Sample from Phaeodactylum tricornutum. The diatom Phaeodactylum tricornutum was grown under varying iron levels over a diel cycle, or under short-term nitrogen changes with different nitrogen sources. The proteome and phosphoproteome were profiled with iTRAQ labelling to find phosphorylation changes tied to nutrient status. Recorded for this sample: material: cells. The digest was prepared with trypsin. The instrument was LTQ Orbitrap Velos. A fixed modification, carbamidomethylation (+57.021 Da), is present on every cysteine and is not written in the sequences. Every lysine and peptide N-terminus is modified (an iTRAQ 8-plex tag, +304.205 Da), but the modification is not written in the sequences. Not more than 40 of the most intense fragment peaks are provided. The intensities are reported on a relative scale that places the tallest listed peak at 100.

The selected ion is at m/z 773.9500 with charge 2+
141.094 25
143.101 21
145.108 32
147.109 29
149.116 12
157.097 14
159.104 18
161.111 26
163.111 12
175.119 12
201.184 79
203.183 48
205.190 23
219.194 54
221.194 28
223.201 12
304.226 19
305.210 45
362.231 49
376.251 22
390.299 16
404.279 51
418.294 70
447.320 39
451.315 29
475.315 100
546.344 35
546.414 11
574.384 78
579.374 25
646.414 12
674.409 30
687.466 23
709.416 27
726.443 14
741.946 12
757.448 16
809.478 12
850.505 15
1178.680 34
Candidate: LQQM[Oxidation]FGAK
ID confidence: 0.99
PTMs: oxidation on M4
Formula: C55[13C]14H115N17[15N]2O18S
Theoretical neutral mass: 1545.8799 Da
Error: +3.6 ppm
Bonds covered: 5 of 7
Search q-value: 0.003
Protein: LL-diaminopimelate aminotransferase (PTTT1_LOCUS19974, A0A8J9T4L1)
Protein positions: 149-156
Labelled peaks: whole tag (305.21), a1 (390.30), b1 (418.29), y1 (451.32), y3 (579.37), a3 (646.41), b3 (674.41), y4-NH3 (709.42), y4 (726.44), precursor-CH4SO²⁺ (741.95), b4-CH4SO (757.45), y5-CH4SO (809.48)